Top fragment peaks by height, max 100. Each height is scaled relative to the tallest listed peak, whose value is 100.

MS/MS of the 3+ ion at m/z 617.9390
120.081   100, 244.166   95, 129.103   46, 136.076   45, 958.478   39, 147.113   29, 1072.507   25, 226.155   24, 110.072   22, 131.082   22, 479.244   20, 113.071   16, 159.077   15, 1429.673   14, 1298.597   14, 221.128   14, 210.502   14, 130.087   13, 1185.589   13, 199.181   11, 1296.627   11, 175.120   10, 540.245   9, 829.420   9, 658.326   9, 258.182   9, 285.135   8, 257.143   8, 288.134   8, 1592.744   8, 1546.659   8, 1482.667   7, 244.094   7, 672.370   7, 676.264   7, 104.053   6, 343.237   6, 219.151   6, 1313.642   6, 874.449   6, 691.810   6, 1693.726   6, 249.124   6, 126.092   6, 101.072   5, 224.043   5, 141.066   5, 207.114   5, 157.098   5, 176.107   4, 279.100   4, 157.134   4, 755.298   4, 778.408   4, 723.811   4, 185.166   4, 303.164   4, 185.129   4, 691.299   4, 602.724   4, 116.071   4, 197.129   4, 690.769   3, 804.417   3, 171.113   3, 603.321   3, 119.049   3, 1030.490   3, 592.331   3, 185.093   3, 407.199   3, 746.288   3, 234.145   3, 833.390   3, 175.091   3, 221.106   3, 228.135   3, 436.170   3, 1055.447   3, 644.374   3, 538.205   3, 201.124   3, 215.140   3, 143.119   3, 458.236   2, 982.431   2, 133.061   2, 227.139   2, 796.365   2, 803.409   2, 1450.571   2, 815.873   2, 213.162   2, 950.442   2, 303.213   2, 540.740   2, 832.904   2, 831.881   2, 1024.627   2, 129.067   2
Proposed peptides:
- GTFTM(ox)HMDHYE(me)EVPK (0.60)
- GTFTM(ox)HMDHYEE(me)VPK (0.20)
- another sequence or form (0.20)
The doubt is over which residue is modified.
From protein: Elongation factor G (fusA, P80868)
Protein's organism: Bacillus subtilis
Observed mass: 1850.795 Da
Identified fragments for the leading candidate:
y1 147.113
y2 244.166
y3 343.237
y6 778.408
y7++ 458.236
y8 1030.490
y10 1298.597
y12 1546.659
y13 1693.726
b2 159.077
b4 407.199
b6 691.299
b11++ 690.769
b12++ 755.298
y1-H2O 129.103
y1-NH3 130.087
y2-H2O 226.155
y2-NH3 227.139
b2-H2O 141.066
b3-H2O 288.134
b12-H2O++ 746.288
a2 131.082
int VP 197.129
int TF-CO 221.128
int TF 249.124
M immonium 104.053
H immonium 110.072
F immonium 120.081
Y immonium 136.076

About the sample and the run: Taxonomy: Bacillus subtilis subsp. subtilis str. 168. Recorded for this sample: strain: 168. The digesting enzyme was trypsin. Tandem mass spectra were obtained on Q Exactive.